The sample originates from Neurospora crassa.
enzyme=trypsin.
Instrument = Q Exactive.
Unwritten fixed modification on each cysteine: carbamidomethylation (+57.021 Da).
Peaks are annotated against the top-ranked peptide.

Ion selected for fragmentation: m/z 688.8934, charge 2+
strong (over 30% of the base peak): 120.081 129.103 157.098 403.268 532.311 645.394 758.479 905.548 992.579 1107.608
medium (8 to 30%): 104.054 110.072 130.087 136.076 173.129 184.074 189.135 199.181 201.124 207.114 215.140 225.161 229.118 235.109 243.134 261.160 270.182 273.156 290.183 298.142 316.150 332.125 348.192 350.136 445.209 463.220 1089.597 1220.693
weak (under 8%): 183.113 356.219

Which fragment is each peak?
m/z 189.135: y1 +R[Methyl]
m/z 290.183: y2 +T
m/z 403.268: y3 +I
m/z 532.311: y4 +E
m/z 645.394: y5 +I
m/z 758.479: y6 +L
m/z 905.548: y7 +F
m/z 992.579: y8 +S
m/z 1107.608: y9 +D
m/z 1220.693: y10 +L
m/z 157.098: b2 +GV
m/z 270.182: b3 +L
m/z 273.156: y2-NH3
m/z 1089.597: y9-H2O
m/z 129.103: a2
m/z 201.124: internal-LD-CO
m/z 207.114: internal-SF-CO
m/z 215.140: internal-IT
m/z 229.118: internal-LD
m/z 235.109: internal-SF
m/z 243.134: internal-IE
m/z 261.160: internal-FL
m/z 298.142: internal-LDS-H2O
m/z 316.150: internal-LDS
m/z 332.125: internal-DSF-H2O
m/z 348.192: internal-SFL
m/z 350.136: internal-DSF
m/z 356.219: internal-LIE
m/z 463.220: internal-LDSF
m/z 120.081: imm. F

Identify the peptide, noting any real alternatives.
GVLDSFLIEITR[Methyl]
Estimated confidence: 90%

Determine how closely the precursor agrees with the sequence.
With a calculated m/z of 688.8928, the error comes to +0.8 ppm.

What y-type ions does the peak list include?
y1, y2, y3, y4, y5, y6, y7, y8, y9 and y10.